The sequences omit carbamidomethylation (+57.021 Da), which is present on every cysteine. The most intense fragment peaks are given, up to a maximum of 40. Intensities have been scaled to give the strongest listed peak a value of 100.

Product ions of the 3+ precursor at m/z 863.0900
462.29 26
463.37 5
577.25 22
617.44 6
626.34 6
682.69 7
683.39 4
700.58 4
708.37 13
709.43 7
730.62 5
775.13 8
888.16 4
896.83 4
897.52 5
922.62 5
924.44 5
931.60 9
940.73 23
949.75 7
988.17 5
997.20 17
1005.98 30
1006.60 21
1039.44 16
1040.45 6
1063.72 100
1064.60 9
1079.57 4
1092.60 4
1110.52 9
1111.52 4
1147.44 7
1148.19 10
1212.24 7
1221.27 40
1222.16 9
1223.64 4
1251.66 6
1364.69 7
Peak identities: 462.29 y4; 577.25 y5 +D; 708.37 y6 +M; 924.44 y8 +ES; 1039.44 y9 +D; 1110.52 y10 +A; 1223.64 y11 +L; 1079.57 b9; 1251.66 b11 +TA; 626.34 b11(2+); 1364.69 b12 +I; 775.13 b14(2+) +LA; 940.73 b17(2+) +DES; 1005.98 b18(2+) +M; 1063.72 b19(2+) +D; 1221.27 b22(2+) +PAF; 617.44 b11-H2O(2+); 888.16 b16-H2O(2+); 931.60 b17-H2O(2+); 997.20 b18-H2O(2+); 1212.24 b22-H2O(2+); 463.37 y4 M+1; 709.43 y6 M+1; 1040.45 y9 M+1; 1111.52 y10 M+1
Peptide call: VDDRFITTMTAILADESMDPAFK, probability 99%
Mods: none
Molecular formula: C113H179N27O38S2
Monoisotopic mass: 2586.2346 Da
Matched intensity: 78%
From protein: Aminopeptidase N (pepN, Q6MK88)
Protein positions: 593-615
Observed mass: 2586.248 Da

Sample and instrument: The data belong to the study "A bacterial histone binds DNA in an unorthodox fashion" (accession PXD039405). Conditions of this sample: organism: Bdellovibrio bacteriovorus; material: cells; extract: sucrose gradient top fraction (soluble cytosolic proteins); method: LTQ Orbitrap Velos, CID, 120 min stepped gradient. Digestion of the proteins employed trypsin. Fragmentation was carried out by CID. Fragment masses are of low resolution, good to about 0.5 m/z.